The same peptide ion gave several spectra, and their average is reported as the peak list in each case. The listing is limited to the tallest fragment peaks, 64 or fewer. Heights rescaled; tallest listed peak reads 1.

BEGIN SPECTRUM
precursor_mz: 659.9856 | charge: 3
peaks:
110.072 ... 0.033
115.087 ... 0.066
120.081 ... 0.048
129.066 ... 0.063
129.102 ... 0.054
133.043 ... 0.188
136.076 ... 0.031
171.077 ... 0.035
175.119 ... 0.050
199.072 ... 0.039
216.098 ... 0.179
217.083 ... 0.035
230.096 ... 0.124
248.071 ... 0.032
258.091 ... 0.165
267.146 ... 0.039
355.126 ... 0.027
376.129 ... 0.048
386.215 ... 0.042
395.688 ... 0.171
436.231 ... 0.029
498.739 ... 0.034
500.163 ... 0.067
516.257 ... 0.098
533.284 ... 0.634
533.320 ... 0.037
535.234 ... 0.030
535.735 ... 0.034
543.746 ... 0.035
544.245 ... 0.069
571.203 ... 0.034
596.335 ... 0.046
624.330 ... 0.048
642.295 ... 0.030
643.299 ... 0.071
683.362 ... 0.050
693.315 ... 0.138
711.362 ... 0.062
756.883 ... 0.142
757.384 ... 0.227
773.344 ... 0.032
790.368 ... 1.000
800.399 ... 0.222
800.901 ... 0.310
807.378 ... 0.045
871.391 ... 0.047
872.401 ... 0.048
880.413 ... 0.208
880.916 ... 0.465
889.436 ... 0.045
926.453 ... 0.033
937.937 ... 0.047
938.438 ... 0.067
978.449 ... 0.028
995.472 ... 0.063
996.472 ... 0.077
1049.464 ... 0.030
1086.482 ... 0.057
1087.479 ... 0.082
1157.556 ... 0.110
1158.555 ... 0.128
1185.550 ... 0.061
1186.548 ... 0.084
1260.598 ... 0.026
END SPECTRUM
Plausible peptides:
1. TNYSPRPIC[Carbamidomethyl]VPC[Carbamidomethyl]PGGRF | firm
Mods: carbamidomethylation on C9 and carbamidomethylation on C12
Elemental formula: C86H132N26O24S2
Calculated monoisotopic mass: 1976.9349 Da
Backbone bonds with an ion: 8 of 16
Residues the ladder does not order: T1-N2, Y3-S4, P5-I8, G14-F17
Assigned peaks: [(436.231, "y4+"), (533.284, "y5+ +P"), (267.146, "y5++"), (693.315, "y6+ +C[Carbamidomethyl]"), (790.368, "y7+ +P"), (395.688, "y7++"), (889.436, "y8+ +V"), (1049.464, "y9+ +C[Carbamidomethyl]"), (756.883, "y13++"), (216.098, "b2+ +TN"), (516.257, "y5-NH3+"), (773.344, "y7-NH3+"), (872.401, "y8-NH3+"), (199.072, "b2-NH3+"), (230.096, "int(PC[Carbamidomethyl]-CO)"), (258.091, "int(PC[Carbamidomethyl])"), (624.330, "int(PRPIC[Carbamidomethyl])"), (120.081, "imm. F"), (133.043, "imm. C(cam)"), (136.076, "imm. Y"), (757.384, "y13++ isotope")]

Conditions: Sample: Homo sapiens. Fragmentation | HCD.